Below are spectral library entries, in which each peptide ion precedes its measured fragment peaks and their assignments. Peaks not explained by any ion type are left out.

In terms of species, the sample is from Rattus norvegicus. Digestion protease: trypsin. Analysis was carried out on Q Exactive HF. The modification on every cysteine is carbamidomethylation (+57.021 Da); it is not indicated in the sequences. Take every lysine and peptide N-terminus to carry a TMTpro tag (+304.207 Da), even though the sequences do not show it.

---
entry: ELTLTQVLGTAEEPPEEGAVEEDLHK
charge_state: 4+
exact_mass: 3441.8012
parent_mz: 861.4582
MZ: [110.071, 212.103, 230.114, 305.215, 451.320, 547.342, 588.379, 648.389, 701.464, 743.463, 761.474, 780.399, 816.490, 844.510, 945.537, 972.569, 990.581, 1074.577, 1089.649, 1173.646, 1202.733, 1259.753, 1301.705, 1430.746, 1656.842, 1735.884, 1753.894, 1864.925]
I: [3, 3, 5, 3, 13, 4, 8, 13, 6, 6, 19, 6, 4, 23, 4, 12, 20, 7, 24, 5, 6, 6, 9, 4, 17, 5, 100, 7]
ion: ["imm. H", "int(TQ-18)", "int(TQ)", "tag ion", "y1", "b2", "y2", "b3", "y3", "b4-18", "b4", "y11^2", "y4", "b5-18", "y5", "b6-18", "b6", "y6", "b7", "y7", "b8", "b9", "y9", "y10", "y12", "y13-18", "y13", "y14-18"]
Posterior probability: 0.98

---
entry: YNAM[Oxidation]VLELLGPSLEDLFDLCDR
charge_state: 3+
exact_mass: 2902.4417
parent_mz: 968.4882
MZ: [120.081, 136.076, 175.119, 305.214, 563.258, 653.359, 678.288, 800.393, 825.355, 899.461, 938.440, 1012.544, 1053.469, 1141.594, 1182.509, 1254.677, 1479.679, 1536.703]
I: [48, 26, 22, 11, 18, 27, 10, 100, 11, 89, 22, 23, 19, 18, 20, 8, 37, 43]
ion: ["imm. F", "imm. Y", "y1", "tag ion", "y4", "b3", "y5", "b4", "y6", "b5", "y7", "b6", "y8", "b7", "y9", "b8", "y12", "y13"]
Posterior probability: 0.99